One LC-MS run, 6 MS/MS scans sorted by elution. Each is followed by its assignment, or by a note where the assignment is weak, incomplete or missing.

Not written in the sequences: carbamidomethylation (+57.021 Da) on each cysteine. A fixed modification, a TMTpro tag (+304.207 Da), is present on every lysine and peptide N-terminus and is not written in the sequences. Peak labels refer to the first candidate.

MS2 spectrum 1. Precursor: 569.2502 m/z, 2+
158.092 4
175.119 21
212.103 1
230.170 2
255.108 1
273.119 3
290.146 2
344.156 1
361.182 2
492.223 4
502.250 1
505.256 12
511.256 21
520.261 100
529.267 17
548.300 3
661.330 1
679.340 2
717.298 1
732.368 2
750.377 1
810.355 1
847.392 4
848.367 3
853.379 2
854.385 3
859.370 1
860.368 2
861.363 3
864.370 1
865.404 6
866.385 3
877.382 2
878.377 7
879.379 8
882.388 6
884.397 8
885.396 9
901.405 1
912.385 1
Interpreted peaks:
mz,ion
175.119,y(1)+ +R
290.146,y(2)+ +D
361.182,y(3)+ +A
492.223,y(4)+ +M
158.092,y(1)-NH3+
273.119,y(2)-NH3+
344.156,y(3)-NH3+
548.300,b(3)-H3PO4+
679.340,b(4)-H3PO4+
750.377,b(5)-H3PO4+
865.404,b(6)-H3PO4+
520.261,precursor-H3PO4++
Proposed sequence: S[+79.9663]SSMADR, uncertain, 40%; or SSS[+79.9663]MADR, outside chance, 30%; or SS[+79.9663]SMADR, outside chance, 25%
The site of the modification is ambiguous.
Protein match: BAG family molecular chaperone regulator 2 (BAG2, O95816)
Taxon: Homo sapiens

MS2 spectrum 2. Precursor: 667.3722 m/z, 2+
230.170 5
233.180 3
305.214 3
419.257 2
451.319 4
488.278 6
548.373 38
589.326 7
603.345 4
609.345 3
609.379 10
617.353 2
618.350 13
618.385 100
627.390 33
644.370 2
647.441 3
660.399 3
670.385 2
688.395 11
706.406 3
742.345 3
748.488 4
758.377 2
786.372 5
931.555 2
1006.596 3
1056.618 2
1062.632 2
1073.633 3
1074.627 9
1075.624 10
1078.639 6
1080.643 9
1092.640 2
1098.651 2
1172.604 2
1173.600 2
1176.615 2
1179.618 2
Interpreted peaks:
mz,ion
451.319,y(1)+ +K
548.373,y(2)+ +P
647.441,y(3)+ +V
748.488,y(4)+ +T
419.257,b(2)+ +GG
786.372,b(5)+ +S[+79.9663]TV
488.278,b(3)-H3PO4+
589.326,b(4)-H3PO4+
688.395,b(5)-H3PO4+
758.377,a(5)+
618.385,precursor-H3PO4++
305.214,whole tag
Proposed sequence: GGS[+79.9663]TVPK, probable, 95%
PTMs: phosphorylation on S3
Chemical formula: C43[13C]14H99N10[15N]4O19P
Error: -0.1 ppm
Protein match: Zinc transporter SLC39A7 (SLC39A7, Q92504)
Taxon: Homo sapiens
Order not fixed by the main ion series: G1-G2

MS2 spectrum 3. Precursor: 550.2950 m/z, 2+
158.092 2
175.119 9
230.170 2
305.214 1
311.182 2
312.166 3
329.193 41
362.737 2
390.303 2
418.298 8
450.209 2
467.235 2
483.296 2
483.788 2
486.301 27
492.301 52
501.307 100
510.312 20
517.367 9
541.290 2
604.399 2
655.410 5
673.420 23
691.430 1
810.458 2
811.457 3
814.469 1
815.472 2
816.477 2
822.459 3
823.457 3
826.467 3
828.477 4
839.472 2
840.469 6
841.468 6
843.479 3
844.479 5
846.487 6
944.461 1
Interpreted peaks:
mz,ion
175.119,y(1)+ +R
329.193,y(3)+ +PG
418.298,b(1)+ +L
517.367,b(2)+ +V
604.399,b(3)+ +S
158.092,y(1)-NH3+
311.182,y(3)-H2O+
312.166,y(3)-NH3+
673.420,b(4)-H3PO4+
390.303,a(1)+
501.307,precursor-H3PO4++
541.290,precursor-H2O++
305.214,whole tag
Proposed sequence: LVSS[+79.9663]PGR, probable, 95%
PTMs: phosphorylation on S4
Chemical formula: C38[13C]7H80N11[15N]2O16P
Error: -0.4 ppm
Protein match: Uncharacterized protein C19orf44 (C19orf44, Q9H6X5)
Taxon: Homo sapiens
Order not fixed by the main ion series: P5-G6

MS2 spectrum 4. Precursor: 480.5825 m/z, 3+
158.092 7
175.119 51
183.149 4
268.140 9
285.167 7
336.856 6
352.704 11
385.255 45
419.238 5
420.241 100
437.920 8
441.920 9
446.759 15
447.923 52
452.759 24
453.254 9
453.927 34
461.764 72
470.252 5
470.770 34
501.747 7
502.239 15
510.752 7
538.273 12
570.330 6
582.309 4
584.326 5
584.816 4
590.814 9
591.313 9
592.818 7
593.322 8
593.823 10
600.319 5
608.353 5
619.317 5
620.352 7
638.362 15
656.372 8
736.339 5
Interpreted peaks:
mz,ion
175.119,y(1)+ +R
385.255,y(3)+ +PI
736.339,y(6)+ +PSS[+79.9663]
510.752,y(8)++ +QR
420.241,b(1)+ +D
352.704,b(3)++ +QR
158.092,y(1)-NH3+
638.362,y(6)-H3PO4+
461.764,y(8)-H3PO4++
501.747,y(8)-H2O++
502.239,y(8)-NH3++
584.326,b(8)-H3PO4++
447.923,precursor-H3PO4+++
285.167,internal QR
Proposed sequence: DQRPSS[+79.9663]PIR, probable, 85%; or DQRPS[+79.9663]SPIR, outside chance, 10%
The site of the modification is ambiguous.
PTMs: phosphorylation on S6
Chemical formula: C51[13C]7H100N17[15N]2O21P
Error: +0.2 ppm
Protein match: Zinc finger CCCH domain-containing protein 13 (ZC3H13, Q5T200)
Taxon: Homo sapiens
Order not fixed by the main ion series: Q2-R3, P4-S6, P7-I8

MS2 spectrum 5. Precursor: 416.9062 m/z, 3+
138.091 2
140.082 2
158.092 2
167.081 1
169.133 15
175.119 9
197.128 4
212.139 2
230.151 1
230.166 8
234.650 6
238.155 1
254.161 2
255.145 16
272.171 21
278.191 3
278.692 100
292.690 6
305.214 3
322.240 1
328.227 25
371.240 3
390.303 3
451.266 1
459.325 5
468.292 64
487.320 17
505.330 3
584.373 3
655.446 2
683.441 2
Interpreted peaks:
mz,ion
175.119,y(1)+ +R
272.171,y(2)+ +P
371.240,y(3)+ +V
468.292,y(4)+ +P
234.650,y(4)++
158.092,y(1)-NH3+
254.161,y(2)-H2O+
255.145,y(2)-NH3+
451.266,y(4)-NH3+
487.320,b(2)-H3PO4+
584.373,b(3)-H3PO4+
683.441,b(4)-H3PO4+
390.303,a(1)+
169.133,internal PV-CO
197.128,internal PV
305.214,whole tag
Proposed sequence: LS[+79.9663]PVPVPR, secure, 99%
PTMs: phosphorylation on S2
Chemical formula: C48[13C]7H95N12[15N]2O16P
Error: +0.3 ppm
Protein match: RNA-binding protein Raly (RALY, Q9UKM9)
Taxon: Homo sapiens
Order not fixed by the main ion series: L1-V4

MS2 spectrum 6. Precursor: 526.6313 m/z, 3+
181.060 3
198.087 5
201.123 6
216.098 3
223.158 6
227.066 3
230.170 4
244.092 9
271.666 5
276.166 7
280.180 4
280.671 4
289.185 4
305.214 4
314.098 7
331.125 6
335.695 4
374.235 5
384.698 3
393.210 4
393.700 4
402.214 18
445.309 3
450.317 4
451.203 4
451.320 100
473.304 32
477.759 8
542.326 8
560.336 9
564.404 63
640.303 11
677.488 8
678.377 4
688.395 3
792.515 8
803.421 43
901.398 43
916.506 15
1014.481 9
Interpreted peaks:
mz,ion
451.320,y(1)+ +K
564.404,y(2)+ +I
677.488,y(3)+ +L
792.515,y(4)+ +D
901.398,b(5)+
1014.481,b(6)+ +L
473.304,b(2)-H3PO4+
560.336,b(3)-H3PO4+
640.303,b(3)-H2O+
688.395,b(4)-H3PO4+
803.421,b(5)-H3PO4+
916.506,b(6)-H3PO4+
198.087,internal SQ-H2O
216.098,internal SQ
244.092,internal QD
331.125,internal SQD
305.214,whole tag
Proposed sequence: S[+79.9663]VSQDLIK, secure, 98%
PTMs: phosphorylation on S1
Chemical formula: C54[13C]14H119N12[15N]4O23P
Error: -0.1 ppm
Protein match: LIM and calponin homology domains-containing protein 1 (LIMCH1, Q9UPQ0)
Taxon: Homo sapiens
Order not fixed by the main ion series: S1-Q4

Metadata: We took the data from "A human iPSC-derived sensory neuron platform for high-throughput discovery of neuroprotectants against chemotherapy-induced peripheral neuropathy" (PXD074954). Origin (species): Homo sapiens. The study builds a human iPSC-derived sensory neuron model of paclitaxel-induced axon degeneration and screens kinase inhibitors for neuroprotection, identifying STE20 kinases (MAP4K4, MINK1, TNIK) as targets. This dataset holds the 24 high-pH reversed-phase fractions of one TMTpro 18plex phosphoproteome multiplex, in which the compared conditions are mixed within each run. The sample: run type: fraction series; extract: Fe-NTA phosphopeptide enrichment; fraction: 20. Peptides were produced with trypsin as the protease. Peptides were fragmented with HCD and the spectra were recorded on Orbitrap Ascend.